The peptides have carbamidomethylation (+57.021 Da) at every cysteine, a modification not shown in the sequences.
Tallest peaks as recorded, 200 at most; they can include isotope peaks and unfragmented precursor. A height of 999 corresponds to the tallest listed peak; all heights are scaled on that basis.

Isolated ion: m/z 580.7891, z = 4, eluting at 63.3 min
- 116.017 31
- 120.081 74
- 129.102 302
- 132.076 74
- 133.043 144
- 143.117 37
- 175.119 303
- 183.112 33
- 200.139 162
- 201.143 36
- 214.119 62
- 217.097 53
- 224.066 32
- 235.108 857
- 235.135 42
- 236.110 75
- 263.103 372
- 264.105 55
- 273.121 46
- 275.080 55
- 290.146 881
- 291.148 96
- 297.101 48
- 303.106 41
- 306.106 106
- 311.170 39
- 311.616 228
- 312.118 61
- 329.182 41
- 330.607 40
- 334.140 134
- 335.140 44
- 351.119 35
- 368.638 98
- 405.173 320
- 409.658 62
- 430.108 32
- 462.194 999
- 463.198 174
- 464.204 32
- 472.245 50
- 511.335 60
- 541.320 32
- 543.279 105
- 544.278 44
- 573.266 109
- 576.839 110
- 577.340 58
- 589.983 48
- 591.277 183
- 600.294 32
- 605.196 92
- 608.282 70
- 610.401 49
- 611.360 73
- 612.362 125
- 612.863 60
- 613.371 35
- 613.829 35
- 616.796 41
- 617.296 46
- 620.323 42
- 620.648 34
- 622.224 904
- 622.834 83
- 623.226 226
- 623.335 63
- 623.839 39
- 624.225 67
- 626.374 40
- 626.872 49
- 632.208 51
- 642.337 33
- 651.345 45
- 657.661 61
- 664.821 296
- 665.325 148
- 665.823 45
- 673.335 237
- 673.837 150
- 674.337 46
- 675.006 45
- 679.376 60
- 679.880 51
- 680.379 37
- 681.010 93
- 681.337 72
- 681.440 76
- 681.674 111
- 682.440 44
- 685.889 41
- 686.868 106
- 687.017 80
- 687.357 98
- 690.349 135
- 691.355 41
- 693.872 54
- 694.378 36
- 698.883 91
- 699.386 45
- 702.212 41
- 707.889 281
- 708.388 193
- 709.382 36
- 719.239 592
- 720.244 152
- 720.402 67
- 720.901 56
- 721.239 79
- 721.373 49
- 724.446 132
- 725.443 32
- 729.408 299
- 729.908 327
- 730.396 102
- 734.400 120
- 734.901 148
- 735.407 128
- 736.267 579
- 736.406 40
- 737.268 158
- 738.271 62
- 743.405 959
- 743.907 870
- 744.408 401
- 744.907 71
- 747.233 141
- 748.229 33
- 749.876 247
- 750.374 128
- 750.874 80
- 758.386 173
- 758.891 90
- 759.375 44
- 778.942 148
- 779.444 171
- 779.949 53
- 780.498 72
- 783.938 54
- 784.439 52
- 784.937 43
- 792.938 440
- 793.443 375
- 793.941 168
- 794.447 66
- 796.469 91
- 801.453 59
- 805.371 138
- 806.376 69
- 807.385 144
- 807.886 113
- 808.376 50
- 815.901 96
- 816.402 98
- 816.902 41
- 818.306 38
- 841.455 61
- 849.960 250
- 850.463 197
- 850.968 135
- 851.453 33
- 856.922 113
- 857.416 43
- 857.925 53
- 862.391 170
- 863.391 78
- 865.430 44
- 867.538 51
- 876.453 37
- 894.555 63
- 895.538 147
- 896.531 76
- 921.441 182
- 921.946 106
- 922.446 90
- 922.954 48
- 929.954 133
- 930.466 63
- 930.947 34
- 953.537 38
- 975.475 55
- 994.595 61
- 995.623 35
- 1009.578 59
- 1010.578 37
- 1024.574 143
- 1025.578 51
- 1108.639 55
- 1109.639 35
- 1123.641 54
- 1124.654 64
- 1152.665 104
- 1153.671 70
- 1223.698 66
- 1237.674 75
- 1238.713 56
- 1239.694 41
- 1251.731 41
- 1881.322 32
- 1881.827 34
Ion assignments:
| m/z | ion |
|---|---|
| 120.081 | Imm-F |
| 133.043 | Imm-C(cam) |
| 175.119 | y1 |
| 200.139 | int AK |
| 201.143 | int AK isotope |
| 214.119 | int VN |
| 235.108 | a2 |
| 236.110 | a2 isotope |
| 263.103 | b2 |
| 264.105 | b2 isotope |
| 273.121 | y2-NH3 |
| 275.080 | int NC |
| 290.146 | y2 |
| 291.148 | y2 isotope |
| 303.106 | y5-NH3²⁺ |
| 311.170 | int AKE-H2O |
| 311.616 | y5²⁺ |
| 312.118 | y5²⁺ isotope |
| 329.182 | int AKE |
| 334.140 | b3 |
| 335.140 | b3 isotope |
| 368.638 | y6²⁺ |
| 405.173 | y3 |
| 409.658 | y7-NH3²⁺ |
| 462.194 | y4 |
| 463.198 | y4 isotope |
| 464.204 | y4 2nd isotope |
| 573.266 | b5-H2O |
| 591.277 | b5 |
| 605.196 | y5-NH3 |
| 608.282 | y11-NH3²⁺ |
| 613.829 | b11-H2O²⁺ |
| 616.796 | y11²⁺ |
| 617.296 | y11²⁺ isotope |
| 620.323 | b17³⁺ |
| 622.224 | y5 |
| 622.834 | b11²⁺ |
| 623.226 | y5 isotope |
| 623.335 | b11²⁺ isotope |
| 623.839 | b11²⁺ 2nd isotope |
| 624.225 | y5 2nd isotope |
| 664.821 | y12-NH3²⁺ |
| 665.325 | y12-NH3²⁺ isotope |
| 665.823 | y12-NH3²⁺ 2nd isotope |
| 673.335 | y12²⁺ |
| 673.837 | y12²⁺ isotope |
| 674.337 | y12²⁺ 2nd isotope |
| 679.376 | b12²⁺ |
| 679.880 | b12²⁺ isotope |
| 680.379 | b12²⁺ 2nd isotope |
| 690.349 | b6 |
| 691.355 | b6 isotope |
| 698.883 | b13-H2O²⁺ |
| 699.386 | b13-H2O²⁺ isotope |
| 707.889 | b13²⁺ |
| 708.388 | b13²⁺ isotope |
| 719.239 | y6-NH3 |
| 720.244 | y6-NH3 isotope |
| 734.400 | b14-H2O²⁺ |
| 734.901 | b14-H2O²⁺ isotope |
| 735.407 | b14-H2O²⁺ 2nd isotope |
| 736.267 | y6 |
| 737.268 | y6 isotope |
| 738.271 | y6 2nd isotope |
| 743.405 | b14²⁺ |
| 743.907 | b14²⁺ isotope |
| 744.408 | b14²⁺ 2nd isotope |
| 744.907 | b14²⁺ 3rd isotope |
| 749.876 | y14-NH3²⁺ |
| 750.374 | y14-NH3²⁺ isotope |
| 750.874 | y14-NH3²⁺ 2nd isotope |
| 758.386 | y14²⁺ |
| 758.891 | y14²⁺ isotope |
| 783.938 | b15-H2O²⁺ |
| 784.439 | b15-H2O²⁺ isotope |
| 784.937 | b15-H2O²⁺ 2nd isotope |
| 792.938 | b15²⁺ |
| 793.443 | b15²⁺ isotope |
| 793.941 | b15²⁺ 2nd isotope |
| 794.447 | b15²⁺ 3rd isotope |
| 805.371 | b7 |
| 806.376 | b7 isotope |
| 807.385 | y15-NH3²⁺ |
| 807.886 | y15-NH3²⁺ isotope |
| 815.901 | y15²⁺ |
| 816.402 | y15²⁺ isotope |
| 816.902 | y15²⁺ 2nd isotope |
| 818.306 | y7-NH3 |
| 841.455 | b16-NH3²⁺ |
| 849.960 | b16²⁺ |
| 850.463 | b16²⁺ isotope |
| 850.968 | b16²⁺ 2nd isotope |
| 856.922 | y16-NH3²⁺ |
| 857.416 | y16-NH3²⁺ isotope |
| 857.925 | y16-NH3²⁺ 2nd isotope |
| 862.391 | b8 |
| 863.391 | b8 isotope |
| 865.430 | y16²⁺ |
| 921.441 | y17-NH3²⁺ |
| 921.946 | y17-NH3²⁺ isotope |
| 922.446 | y17-NH3²⁺ 2nd isotope |
| 922.954 | y17-NH3²⁺ 3rd isotope |
| 929.954 | y17²⁺ |
| 975.475 | b9 |
Candidates, best first: {"DFAKEVDGLLRIGAVNCGDDR": "very strong, 99%"}
Theoretical neutral mass: 2319.1277 Da; Precursor error: -0.2 ppm; Cleavages seen: 19 of 20; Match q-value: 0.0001; Protein: DnaJ homolog subfamily C member 10 (DNAJC10, Q8IXB1); Observed mass: 2319.127 Da

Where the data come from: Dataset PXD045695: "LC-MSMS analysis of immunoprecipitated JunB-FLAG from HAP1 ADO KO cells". The sample material stems from Homo sapiens. The sample: strain: HAP1; material: cells; genotype: ADO knockout, transfected with JUNB-FLAG plasmid; health: chronic myelogenous leukemia derived cell line; treatment: non-targeting control siRNA; dose: 25 nM siRNA; medium: IMDM; extract: JUNB-FLAG immunoprecipitation (Flag-Trap), Arg-C digest. The peptide ions were fragmented by HCD; the mass spectrometer was Orbitrap Eclipse.